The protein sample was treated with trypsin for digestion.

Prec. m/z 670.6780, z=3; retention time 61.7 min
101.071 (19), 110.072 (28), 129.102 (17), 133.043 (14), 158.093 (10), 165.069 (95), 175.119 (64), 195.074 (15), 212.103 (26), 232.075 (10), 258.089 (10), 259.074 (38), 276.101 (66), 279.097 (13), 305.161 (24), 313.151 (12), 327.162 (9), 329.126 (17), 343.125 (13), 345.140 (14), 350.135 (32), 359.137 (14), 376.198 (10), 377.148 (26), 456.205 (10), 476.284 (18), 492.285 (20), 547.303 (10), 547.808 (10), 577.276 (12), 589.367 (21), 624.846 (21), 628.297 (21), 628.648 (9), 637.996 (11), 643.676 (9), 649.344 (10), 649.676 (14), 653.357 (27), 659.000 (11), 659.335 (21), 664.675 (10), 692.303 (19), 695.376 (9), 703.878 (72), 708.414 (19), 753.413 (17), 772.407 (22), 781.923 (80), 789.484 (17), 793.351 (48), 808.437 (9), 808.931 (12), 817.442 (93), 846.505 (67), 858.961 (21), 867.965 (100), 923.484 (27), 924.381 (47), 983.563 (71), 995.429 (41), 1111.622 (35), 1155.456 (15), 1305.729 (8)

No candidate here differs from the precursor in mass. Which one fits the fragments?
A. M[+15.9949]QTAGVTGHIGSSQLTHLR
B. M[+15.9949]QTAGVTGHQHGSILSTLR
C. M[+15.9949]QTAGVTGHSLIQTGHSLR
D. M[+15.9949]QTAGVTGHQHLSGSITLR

The answer is B. Compare the matched b and y ions: 11 for A, 17 for B, 11 for C and 15 for D.

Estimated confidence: near certain
Peak assignments:
m/z 175.119: y1
m/z 476.284: y4
m/z 589.367: y5
m/z 789.484: y7
m/z 846.505: y8
m/z 983.563: y9
m/z 492.285: y9^2
m/z 1111.622: y10
m/z 624.846: y11^2
m/z 653.357: y12^2
m/z 703.878: y13^2
m/z 753.413: y14^2
m/z 781.923: y15^2
m/z 817.442: y16^2
m/z 867.965: y17^2
m/z 276.101: b2
m/z 377.148: b3
m/z 158.093: y1-NH3
m/z 547.303: y10-H2O^2
m/z 808.437: y16-H2O^2
m/z 808.931: y16-NH3^2
m/z 858.961: y17-H2O^2
m/z 923.484: y18-NH3^2
m/z 212.103: b2-CH4SO
m/z 258.089: b2-H2O
m/z 259.074: b2-NH3
m/z 313.151: b3-CH4SO
m/z 359.137: b3-H2O
m/z 649.344: precursor-CH4SO^3
m/z 664.675: precursor-H2O^3
m/z 101.071: immonium Q
m/z 110.072: immonium H
m/z 547.808: y10-H2O^2 13C
m/z 649.676: precursor-CH4SO^3 13C
Probable co-eluting peptide: VSC[+57.0215]AMTDEIC[+57.0215]R/2 at m/z 671.28, with y4 577.276, y5 692.303, y6 793.351, y8 995.429, y9 1155.456